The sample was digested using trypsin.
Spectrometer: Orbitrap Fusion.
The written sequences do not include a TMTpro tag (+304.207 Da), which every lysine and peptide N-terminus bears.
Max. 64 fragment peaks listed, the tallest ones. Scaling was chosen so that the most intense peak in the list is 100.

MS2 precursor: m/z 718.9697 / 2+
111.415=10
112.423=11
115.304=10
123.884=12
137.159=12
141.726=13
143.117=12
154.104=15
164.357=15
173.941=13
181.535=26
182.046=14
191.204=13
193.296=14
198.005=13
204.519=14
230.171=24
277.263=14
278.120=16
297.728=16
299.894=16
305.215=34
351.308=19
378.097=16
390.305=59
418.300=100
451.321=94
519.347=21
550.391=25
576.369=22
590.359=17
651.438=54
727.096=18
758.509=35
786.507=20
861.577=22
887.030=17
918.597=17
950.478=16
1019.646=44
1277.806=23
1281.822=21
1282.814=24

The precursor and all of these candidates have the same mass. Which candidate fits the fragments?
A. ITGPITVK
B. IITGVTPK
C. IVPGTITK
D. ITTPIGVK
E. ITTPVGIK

It is A, ITGPITVK. The b and y ion matches total 10 for A, 3 for B, 3 for C, 6 for D and 5 for E.

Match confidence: 0.99
Assigned peaks:
451.321 y1
550.391 y2
651.438 y3
861.577 y5
918.597 y6
1019.646 y7
418.300 b1
519.347 b2
576.369 b3
786.507 b5
390.305 a1
758.509 a5
305.215 intact tag